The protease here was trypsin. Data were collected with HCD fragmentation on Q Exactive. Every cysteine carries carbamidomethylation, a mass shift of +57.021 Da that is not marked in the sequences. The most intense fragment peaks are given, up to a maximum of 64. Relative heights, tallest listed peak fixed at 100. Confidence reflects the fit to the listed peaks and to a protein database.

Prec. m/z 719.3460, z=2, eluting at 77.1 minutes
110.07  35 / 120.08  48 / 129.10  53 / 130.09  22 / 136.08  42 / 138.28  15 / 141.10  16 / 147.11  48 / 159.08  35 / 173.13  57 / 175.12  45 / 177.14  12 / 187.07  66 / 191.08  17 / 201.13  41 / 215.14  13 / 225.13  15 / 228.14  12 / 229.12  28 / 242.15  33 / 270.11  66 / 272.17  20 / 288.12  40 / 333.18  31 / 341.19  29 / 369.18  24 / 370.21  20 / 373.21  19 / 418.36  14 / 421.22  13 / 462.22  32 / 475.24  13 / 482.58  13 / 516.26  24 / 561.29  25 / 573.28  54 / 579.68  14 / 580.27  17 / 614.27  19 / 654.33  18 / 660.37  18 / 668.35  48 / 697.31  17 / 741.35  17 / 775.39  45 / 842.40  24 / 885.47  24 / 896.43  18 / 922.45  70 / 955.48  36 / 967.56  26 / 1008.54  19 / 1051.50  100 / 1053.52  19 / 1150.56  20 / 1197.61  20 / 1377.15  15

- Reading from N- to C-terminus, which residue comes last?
  Lysine (K).

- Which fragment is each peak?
  - 147.11: y1 +K
- 333.18: y3 +GE
- 462.22: y4 +E
- 561.29: y5 +V
- 660.37: y6 +V
- 775.39: y7 +D
- 922.45: y8 +F
- 1051.50: y9 +E
- 1150.56: y10 +V
- 187.07: b2 +GE
- 288.12: b3 +T
- 129.10: y1-H2O
- 130.09: y1-NH3
- 270.11: b3-H2O
- 369.18: b4-H2O
- 159.08: a2
- 173.13: int. TV-CO
- 201.13: int. TV
- 229.12: int. VE
- 120.08: imm. F

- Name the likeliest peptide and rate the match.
  GETVEFDVVEGEK
Match probability: 99%
Other candidates: nothing close

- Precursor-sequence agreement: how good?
  That is an error of +7.2 ppm, since the calculated m/z is 719.3408.